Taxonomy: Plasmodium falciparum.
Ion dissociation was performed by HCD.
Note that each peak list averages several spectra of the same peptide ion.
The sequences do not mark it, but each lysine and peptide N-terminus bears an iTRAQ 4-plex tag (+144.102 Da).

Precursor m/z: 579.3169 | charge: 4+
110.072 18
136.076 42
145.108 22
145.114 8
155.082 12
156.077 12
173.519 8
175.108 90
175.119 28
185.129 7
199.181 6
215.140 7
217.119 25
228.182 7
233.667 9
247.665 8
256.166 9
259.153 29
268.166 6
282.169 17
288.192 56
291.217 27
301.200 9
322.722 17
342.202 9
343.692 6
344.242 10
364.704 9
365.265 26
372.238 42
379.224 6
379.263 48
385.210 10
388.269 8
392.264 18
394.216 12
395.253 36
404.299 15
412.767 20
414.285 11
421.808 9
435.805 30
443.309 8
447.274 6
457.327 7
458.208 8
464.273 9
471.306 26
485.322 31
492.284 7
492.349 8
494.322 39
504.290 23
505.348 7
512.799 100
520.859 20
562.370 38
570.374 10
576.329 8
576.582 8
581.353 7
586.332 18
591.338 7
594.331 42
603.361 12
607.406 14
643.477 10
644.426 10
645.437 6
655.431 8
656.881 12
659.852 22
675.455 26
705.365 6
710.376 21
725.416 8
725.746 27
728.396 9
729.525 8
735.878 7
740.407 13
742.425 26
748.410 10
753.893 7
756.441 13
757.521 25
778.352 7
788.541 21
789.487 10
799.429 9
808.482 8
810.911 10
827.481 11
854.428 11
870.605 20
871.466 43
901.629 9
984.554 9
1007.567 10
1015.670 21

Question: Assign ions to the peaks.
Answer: 175.119 (y1); 379.224 (y6²⁺); 464.273 (y8²⁺); 512.799 (y9²⁺); 342.202 (y9³⁺); 594.331 (y10²⁺); 659.852 (y11²⁺); 710.376 (y12²⁺); 753.893 (y13²⁺); 810.911 (y15²⁺); 854.428 (y16²⁺); 282.169 (b1); 395.253 (b2); 494.322 (b3); 247.665 (b3²⁺); 607.406 (b4); 808.482 (b7); 871.466 (b16²⁺); 740.407 (y6-NH3); 1007.567 (y9-NH3); 504.290 (y9-NH3²⁺); 268.166 (internal PGL); 110.072 (imm. H); 136.076 (imm. Y); 145.108 (intact tag)

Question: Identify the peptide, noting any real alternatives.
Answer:
- HIVLSGGSTMYPGLPSRLER (0.99)